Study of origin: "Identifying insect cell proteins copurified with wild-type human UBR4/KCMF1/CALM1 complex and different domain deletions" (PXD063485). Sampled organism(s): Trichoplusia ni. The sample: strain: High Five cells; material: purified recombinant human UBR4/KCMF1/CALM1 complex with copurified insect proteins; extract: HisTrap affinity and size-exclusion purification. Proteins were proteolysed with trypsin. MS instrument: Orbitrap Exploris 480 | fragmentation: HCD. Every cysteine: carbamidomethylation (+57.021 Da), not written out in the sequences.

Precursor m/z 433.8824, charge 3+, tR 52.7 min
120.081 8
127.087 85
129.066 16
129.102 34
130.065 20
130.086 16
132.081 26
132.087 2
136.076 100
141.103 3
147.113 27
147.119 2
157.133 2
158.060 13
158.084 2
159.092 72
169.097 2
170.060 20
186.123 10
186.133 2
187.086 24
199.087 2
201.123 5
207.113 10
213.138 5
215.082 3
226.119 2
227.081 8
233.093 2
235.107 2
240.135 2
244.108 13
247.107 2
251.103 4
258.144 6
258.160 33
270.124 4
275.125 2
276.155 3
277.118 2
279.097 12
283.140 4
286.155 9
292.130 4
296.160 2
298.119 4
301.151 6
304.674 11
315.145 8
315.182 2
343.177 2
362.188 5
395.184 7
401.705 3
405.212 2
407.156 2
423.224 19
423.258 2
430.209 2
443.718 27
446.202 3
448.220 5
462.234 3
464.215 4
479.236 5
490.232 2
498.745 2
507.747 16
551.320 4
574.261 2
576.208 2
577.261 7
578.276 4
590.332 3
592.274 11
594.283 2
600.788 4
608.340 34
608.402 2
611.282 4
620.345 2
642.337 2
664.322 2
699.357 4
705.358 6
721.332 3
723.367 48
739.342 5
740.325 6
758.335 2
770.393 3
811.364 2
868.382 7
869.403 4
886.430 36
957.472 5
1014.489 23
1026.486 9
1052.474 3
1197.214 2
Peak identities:
ion	m/z
Imm-F	120.08
internal-GA	129.07
y1-H2O	129.10
y1-NH3	130.09
Imm-Y	136.08
y1	147.11
Imm-W	159.09
internal-GK	186.12
internal-AY-CO	207.11
internal-AY	235.11
internal-WG	244.11
internal-YD-CO	251.10
y2-H2O	258.14
a2	258.16
y2	276.16
internal-FE	277.12
internal-YD	279.10
b2	286.16
internal-GAY	292.13
y5-NH3++	296.16
internal-DGK	301.15
y5++	304.67
internal-WGA	315.15
a3	315.18
b3	343.18
y6++	362.19
y3-H2O	405.21
internal-GAYD	407.16
y3	423.22
b8-H2O++	430.21
y7++	443.72
internal-DGKF	448.22
internal-GKFE	462.23
internal-YDGK	464.22
y8++	479.24
y9-H2O++	498.75
y9++	507.75
y4	551.32
y5-H2O	590.33
y10-NH3++	592.27
y10++	600.79
y5	608.34
y6-H2O	705.36
y6	723.37
y7-NH3	869.40
y7	886.43
y8	957.47
y9	1014.49
Assignment: VWGAYDGKFEK - very strong
Calculated mass: 1298.6295 Da
Precursor mass error: -3.2 ppm
Backbone bonds with an ion: 10 of 10